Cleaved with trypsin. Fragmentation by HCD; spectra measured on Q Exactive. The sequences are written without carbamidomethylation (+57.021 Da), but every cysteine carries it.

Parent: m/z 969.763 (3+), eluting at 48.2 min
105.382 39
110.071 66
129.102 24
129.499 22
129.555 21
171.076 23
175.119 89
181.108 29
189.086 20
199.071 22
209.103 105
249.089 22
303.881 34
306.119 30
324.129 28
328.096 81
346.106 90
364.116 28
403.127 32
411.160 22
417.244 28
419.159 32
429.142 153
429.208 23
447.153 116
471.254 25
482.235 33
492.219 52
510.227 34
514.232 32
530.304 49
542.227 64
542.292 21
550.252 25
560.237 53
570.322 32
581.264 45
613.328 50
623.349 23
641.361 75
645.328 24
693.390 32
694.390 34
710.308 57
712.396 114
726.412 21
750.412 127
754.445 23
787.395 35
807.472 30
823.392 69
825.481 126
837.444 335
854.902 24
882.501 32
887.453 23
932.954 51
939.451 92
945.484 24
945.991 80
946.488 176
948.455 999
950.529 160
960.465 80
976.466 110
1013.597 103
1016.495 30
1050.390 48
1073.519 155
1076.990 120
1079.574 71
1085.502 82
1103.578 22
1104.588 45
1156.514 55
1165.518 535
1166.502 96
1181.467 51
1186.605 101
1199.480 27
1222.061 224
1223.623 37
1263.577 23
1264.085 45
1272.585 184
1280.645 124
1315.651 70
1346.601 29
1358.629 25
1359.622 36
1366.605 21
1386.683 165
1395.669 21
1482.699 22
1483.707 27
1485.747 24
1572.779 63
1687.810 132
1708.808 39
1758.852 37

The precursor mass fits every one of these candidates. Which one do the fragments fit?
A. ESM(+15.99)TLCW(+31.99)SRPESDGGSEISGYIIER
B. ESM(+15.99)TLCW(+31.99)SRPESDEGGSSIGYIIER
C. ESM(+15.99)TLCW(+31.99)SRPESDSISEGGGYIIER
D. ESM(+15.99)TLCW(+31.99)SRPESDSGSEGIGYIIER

It is A, ESM(+15.99)TLCW(+31.99)SRPESDGGSEISGYIIER. Matched b and y ions: 21 for A, 18 for B, 17 for C and 17 for D.

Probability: 90%
Fragment annotation: 175.119 [y1], 189.086 [a2], 199.071 [b2-H2O], 346.106 [b3-H2O], 364.116 [b3], 417.244 [y3], 447.153 [b4-H2O], 560.237 [b5-H2O], 693.390 [y5], 750.412 [y6], 837.444 [y7], 854.902 [y16^2+], 932.954 [y17^2+], 950.529 [y8], 976.466 [y18^2+], 1076.990 [y19-NH3^2+], 1079.574 [y9], 1085.502 [y19^2+], 1156.514 [y20-H2O^2+], 1165.518 [y20^2+], 1181.467 [b9-H2O], 1199.480 [b9], 1222.061 [y21^2+], 1223.623 [y11], 1263.577 [y22-H2O^2+], 1264.085 [y22-H2O^2+ iso1], 1272.585 [y22^2+], 1280.645 [y12], 1395.669 [y13], 1482.699 [y14], 1483.707 [y14 iso1], 1708.808 [y16]